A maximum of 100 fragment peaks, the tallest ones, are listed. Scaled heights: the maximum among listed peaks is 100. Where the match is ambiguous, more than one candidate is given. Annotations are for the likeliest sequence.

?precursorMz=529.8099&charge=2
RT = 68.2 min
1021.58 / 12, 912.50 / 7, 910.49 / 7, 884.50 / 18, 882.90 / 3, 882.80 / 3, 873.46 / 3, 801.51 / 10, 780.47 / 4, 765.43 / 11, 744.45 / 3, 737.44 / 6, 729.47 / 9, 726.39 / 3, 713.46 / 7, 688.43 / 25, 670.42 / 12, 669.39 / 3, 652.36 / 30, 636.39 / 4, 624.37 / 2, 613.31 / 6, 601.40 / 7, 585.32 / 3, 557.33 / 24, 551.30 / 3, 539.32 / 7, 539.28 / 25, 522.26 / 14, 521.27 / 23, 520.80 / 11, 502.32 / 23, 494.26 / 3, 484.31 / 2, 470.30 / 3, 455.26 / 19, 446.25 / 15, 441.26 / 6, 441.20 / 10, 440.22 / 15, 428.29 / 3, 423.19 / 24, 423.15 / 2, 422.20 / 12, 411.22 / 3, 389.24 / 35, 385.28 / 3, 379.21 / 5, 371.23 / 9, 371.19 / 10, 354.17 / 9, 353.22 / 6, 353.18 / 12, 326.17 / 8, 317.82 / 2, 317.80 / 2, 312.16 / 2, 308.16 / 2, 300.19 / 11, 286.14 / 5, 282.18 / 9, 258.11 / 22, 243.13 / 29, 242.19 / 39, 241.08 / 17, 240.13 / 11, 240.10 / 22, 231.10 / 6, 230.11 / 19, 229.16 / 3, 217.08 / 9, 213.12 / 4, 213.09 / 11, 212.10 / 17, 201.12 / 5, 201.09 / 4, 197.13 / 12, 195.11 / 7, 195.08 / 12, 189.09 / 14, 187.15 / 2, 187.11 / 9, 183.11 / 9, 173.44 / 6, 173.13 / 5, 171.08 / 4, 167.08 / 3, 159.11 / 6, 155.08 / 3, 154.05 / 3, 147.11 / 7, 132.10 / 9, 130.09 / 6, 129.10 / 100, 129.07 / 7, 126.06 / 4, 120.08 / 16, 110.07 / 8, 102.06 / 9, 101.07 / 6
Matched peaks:
y1 +L	132.10
y3 +KE	389.24
y4 +L	502.32
y5 +V	601.40
y6 +S	688.43
y7 +I	801.51
b2 +QE	258.11
b3 +I	371.19
y2-H2O	243.13
y3-H2O	371.23
y4-H2O	484.31
y6-H2O	670.42
b2-H2O	240.10
b2-NH3	241.08
b3-H2O	353.18
b3-NH3	354.17
b4-H2O	440.22
b4-NH3	441.20
b5-H2O	539.28
b6-H2O	652.36
b7-H2O	780.47
b8-NH3	910.49
b8-H2O^2+	455.26
a1	101.07
a2	230.11
parent-H2O^2+	520.80
int(ISV-H2O)	282.18
int(ISV)	300.19
int(SVLK)	428.29
int(VLKE)	470.30
imm. E	102.06
Best match: QEISVLKEL 99%
Monoisotopic mass: 1057.6019 Da
Bond coverage: 6 of 8
From protein: Protein KIBRA (WWC1, Q8IX03)
Position in protein: 1007-1015
Organism: Homo sapiens

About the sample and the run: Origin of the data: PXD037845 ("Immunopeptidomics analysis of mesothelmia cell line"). Taxon: Homo sapiens. Undigested sample; no protease applied. The mass spectrometer was Orbitrap Fusion.